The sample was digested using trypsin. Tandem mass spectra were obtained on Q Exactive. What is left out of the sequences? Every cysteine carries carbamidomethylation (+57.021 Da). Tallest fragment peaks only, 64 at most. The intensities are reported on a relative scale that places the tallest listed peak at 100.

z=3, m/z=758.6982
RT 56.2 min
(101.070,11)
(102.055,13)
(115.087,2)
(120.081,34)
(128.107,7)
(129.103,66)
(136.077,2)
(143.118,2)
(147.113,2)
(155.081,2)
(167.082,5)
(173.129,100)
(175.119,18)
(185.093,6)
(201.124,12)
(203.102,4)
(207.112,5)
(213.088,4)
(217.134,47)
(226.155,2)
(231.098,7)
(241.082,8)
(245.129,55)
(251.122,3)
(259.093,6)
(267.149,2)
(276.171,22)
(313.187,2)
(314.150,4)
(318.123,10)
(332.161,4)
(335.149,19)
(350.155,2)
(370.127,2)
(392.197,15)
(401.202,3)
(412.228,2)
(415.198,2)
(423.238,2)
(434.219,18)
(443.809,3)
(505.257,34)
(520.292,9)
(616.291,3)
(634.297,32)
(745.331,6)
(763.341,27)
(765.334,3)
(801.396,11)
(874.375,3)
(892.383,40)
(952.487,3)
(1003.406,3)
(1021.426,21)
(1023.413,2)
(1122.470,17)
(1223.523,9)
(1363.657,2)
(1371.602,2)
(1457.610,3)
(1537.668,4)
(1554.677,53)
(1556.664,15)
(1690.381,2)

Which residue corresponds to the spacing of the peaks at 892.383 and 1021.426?
Delta = 129.043; match: glutamate (E) (residue mass 129.043).

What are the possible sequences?
TVPFFKPSFTTEEEEAVCR (confidence 99%)

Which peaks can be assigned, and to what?
102.055 = immonium E, 120.081 = immonium F, 167.082 = int(PS-H2O), 173.129 = a2, 175.119 = y1, 185.093 = int(PS), 201.124 = b2, 203.102 = int(TT), 213.088 = int(TE-H2O), 217.134 = int(PF-CO), 226.155 = int(KP), 231.098 = int(TE), 241.082 = int(EE-H2O), 245.129 = int(PF), 259.093 = int(EE), 276.171 = int(FK), 313.187 = int(KPS), 314.150 = int(PSF-H2O), 318.123 = y2-NH3, 332.161 = int(PSF), 335.149 = y2, 392.197 = int(PFF), 423.238 = int(FFK), 434.219 = y3, 505.257 = y4, 520.292 = int(PFFK), 616.291 = y5-H2O, 634.297 = y5, 745.331 = y6-H2O, 763.341 = y6, 874.375 = y7-H2O, 892.383 = y7, 1021.426 = y8, 1122.470 = y9, 1223.523 = y10, 1457.610 = y12, 1554.677 = y13

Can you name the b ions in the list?
b2.